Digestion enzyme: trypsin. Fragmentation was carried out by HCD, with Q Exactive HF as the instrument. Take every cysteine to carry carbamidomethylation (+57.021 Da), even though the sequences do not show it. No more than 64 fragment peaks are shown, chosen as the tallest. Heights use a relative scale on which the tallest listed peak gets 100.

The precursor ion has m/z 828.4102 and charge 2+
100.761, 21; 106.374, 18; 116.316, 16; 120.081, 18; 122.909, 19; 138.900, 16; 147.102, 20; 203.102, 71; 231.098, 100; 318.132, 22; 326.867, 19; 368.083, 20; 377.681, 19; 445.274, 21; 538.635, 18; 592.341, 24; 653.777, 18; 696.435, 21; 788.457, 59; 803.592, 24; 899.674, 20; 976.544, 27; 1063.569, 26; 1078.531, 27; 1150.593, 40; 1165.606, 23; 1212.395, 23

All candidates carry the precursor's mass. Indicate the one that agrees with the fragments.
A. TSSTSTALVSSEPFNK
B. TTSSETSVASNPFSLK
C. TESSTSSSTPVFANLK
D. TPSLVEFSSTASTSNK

C. Counting the matched b and y ions gives 0 for A, 2 for B, 8 for C and 0 for D.

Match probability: 0.99
Annotation: 445.274 -> y4, 592.341 -> y5 +F, 788.457 -> y7 +PV, 976.544 -> y9 +ST, 1063.569 -> y10 +S, 1150.593 -> y11 +S, 231.098 -> b2 +TE, 318.132 -> b3 +S, 203.102 -> a2, 120.081 -> imm F